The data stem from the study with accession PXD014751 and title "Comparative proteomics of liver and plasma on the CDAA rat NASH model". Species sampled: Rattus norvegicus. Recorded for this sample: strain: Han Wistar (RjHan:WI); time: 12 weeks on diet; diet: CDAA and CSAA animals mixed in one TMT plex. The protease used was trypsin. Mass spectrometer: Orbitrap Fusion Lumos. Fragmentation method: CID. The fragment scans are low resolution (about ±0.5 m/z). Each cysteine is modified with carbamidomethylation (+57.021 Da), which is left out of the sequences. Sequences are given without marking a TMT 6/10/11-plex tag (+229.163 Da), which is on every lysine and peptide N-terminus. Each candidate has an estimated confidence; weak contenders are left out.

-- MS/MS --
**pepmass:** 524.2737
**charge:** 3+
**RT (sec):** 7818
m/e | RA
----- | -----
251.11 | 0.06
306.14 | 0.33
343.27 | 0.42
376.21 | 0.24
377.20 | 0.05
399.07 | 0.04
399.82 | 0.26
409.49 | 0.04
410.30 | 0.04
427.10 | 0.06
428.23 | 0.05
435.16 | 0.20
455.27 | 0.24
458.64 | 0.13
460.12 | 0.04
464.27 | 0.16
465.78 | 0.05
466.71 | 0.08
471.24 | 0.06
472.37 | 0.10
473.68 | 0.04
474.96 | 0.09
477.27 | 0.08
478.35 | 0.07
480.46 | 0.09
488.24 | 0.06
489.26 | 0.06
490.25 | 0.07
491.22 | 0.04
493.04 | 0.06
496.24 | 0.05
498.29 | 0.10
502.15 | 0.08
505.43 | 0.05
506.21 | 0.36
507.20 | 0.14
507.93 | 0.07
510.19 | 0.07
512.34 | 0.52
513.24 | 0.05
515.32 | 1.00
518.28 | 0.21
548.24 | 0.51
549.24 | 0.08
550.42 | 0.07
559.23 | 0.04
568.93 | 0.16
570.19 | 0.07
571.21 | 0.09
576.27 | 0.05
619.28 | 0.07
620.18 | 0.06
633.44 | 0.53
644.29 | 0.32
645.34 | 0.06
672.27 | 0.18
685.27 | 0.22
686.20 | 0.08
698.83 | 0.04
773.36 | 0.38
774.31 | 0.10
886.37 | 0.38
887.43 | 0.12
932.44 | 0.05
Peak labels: y2 +MR = 306.14, y3 +E = 435.16, y4 +L = 548.24, y5 +H = 685.27, y6^2 +L = 399.82, y7^2 +E = 464.27, b2 +IE = 472.37, b4 +GD = 644.29, b5 +E = 773.36, b6 +L = 886.37, b7^2 +H = 512.34, b8^2 +L = 568.93, b9^2 +E = 633.44, b10^2 +M = 698.83, y5^2 or b1 = 343.27, y7-18^2 or b2-17 = 455.27, prec-18^3 = 518.28, y4 iso1 = 549.24, b4 iso1 = 645.34, y5 iso1 = 686.20, b5 iso1 = 774.31, b6 iso1 = 887.43
Best hit: IEGDELHLEMR (0.99)
Elemental formula: C64[13C]4H112N17[15N]O22S; Precursor mass error: -2.0 ppm; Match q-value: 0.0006; Protein match: Retinol-binding protein 1 (Rbp1, P02696); Location: 111-121; Observed mass: 1569.799 Da; Peptide ends: one end was not made by the enzyme